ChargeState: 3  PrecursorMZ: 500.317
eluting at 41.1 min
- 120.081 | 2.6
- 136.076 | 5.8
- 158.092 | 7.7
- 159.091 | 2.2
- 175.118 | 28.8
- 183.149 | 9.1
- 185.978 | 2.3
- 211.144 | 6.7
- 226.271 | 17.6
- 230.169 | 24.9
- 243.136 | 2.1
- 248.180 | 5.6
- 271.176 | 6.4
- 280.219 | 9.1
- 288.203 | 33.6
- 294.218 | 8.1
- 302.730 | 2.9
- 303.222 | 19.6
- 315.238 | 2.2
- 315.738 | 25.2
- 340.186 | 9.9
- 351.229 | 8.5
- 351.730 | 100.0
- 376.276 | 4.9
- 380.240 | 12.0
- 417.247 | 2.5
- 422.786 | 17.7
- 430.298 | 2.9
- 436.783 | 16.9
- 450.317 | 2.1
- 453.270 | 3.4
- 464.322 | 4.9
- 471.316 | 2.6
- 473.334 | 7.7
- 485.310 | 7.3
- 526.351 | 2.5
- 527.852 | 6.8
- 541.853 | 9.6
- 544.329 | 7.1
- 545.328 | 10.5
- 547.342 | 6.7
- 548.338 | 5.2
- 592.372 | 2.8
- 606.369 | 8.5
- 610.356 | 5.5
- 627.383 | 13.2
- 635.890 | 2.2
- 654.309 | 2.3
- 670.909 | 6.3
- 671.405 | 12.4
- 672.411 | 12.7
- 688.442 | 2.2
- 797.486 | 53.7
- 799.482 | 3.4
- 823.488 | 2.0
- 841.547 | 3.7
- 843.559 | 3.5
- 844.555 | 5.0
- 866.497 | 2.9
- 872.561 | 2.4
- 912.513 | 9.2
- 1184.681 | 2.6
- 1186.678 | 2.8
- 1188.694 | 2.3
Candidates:
  [+229.1629]-K[+229.1629]N[+0.9840]GIPLELR - 99%
PTMs: a TMT 6/10/11-plex tag on the N-terminus, a TMT 6/10/11-plex tag on K1 and deamidation on N2; Molecular formula: C62[13C]8H121N15[15N]2O18; Calculated mass: 1497.9285 Da; Explained intensity: 60%; Backbone bonds with an ion: 8 of 8; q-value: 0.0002; Measured neutral mass: 1497.929 Da; Order taken from the database: none
Peak assignments:
- b2²⁺, 351.730
- y7, 797.486
- y2, 288.203
- y1, 175.118
- tag ion, 230.169
- b4²⁺, 436.783
- y5, 627.383
- b3²⁺, 380.240
- internal PLE, 340.186
- b6²⁺, 541.853
- y8, 912.513
- internal IP-CO, 183.149
- b7²⁺, 606.369
- b1²⁺, 294.218
- y1-NH3, 158.092
- b5²⁺, 485.310
- internal IP, 211.144
- y2-NH3, 271.176
- y5-NH3, 610.356
- internal IPLE, 453.270
- y3, 417.247
- b4, 872.561

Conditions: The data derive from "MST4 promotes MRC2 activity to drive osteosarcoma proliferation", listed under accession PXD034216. Material from Homo sapiens was analysed. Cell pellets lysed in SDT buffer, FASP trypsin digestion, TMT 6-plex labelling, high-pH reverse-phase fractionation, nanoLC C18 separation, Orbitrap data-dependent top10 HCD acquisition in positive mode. Experimental condition: strain: SaOS-2; material: osteosarcoma cells; tmt mix: MST4 overexpression and empty vector control, three replicates each. The sample was digested using trypsin. The spectra come from Orbitrap Fusion, and fragmentation was by HCD.